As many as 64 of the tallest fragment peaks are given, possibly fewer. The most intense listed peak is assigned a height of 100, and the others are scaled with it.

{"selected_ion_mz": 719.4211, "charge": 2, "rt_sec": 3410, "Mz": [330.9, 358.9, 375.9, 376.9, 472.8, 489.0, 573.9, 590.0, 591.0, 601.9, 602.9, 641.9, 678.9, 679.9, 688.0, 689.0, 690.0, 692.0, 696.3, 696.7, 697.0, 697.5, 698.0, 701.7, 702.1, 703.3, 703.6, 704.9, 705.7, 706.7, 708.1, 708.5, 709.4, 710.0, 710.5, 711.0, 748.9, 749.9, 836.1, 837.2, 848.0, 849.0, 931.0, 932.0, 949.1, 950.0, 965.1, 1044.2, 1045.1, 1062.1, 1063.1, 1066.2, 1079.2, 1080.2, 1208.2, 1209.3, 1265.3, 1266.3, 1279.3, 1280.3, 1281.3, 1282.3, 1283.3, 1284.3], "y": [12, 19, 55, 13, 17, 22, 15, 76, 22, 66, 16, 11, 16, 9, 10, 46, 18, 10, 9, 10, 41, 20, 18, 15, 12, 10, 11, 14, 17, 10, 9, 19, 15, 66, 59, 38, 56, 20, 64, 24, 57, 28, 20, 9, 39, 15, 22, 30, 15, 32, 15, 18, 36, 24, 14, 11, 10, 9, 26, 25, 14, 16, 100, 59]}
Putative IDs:
- (+229.16)-ENEFVTLK(+229.16), probability 50%
- (+229.16)-ENEFVTIK(+229.16), probability 50%
Peaks accounted for, taking the likeliest candidate: a1 = 330.9 | b1 = 358.9 | y1 = 375.9 | y1 isotope = 376.9 | b2 = 472.8 | y2 = 489.0 | a3 = 573.9 | y3 = 590.0 | y3 isotope = 591.0 | b3 = 601.9 | b3 isotope = 602.9 | y4 = 689.0 | y4 isotope = 690.0 | prec-H2O++ = 710.0 | b4 = 748.9 | b4 isotope = 749.9 | y5 = 836.1 | y5 isotope = 837.2 | b5 = 848.0 | b5 isotope = 849.0 | b6 = 949.1 | b6 isotope = 950.0 | y6 = 965.1 | b7-H2O = 1044.2 | b7 = 1062.1 | b7 isotope = 1063.1 | y7 = 1079.2 | y7 isotope = 1080.2

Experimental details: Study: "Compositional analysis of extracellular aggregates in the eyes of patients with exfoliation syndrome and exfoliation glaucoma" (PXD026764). Organism(s): Homo sapiens. Lens capsule and aqueous humor from cataract surgery patients with exfoliation syndrome or exfoliation glaucoma were compared with cataract controls using TMT proteomics. The aim was to define the composition of exfoliation material and find biomarkers. Sample conditions: material: lens capsule; fraction: 21% acetonitrile elution step. The digestion used trypsin. Peptides were fragmented with CID and the spectra were recorded on Orbitrap Fusion. The fragment scans are low resolution (about ±0.5 m/z).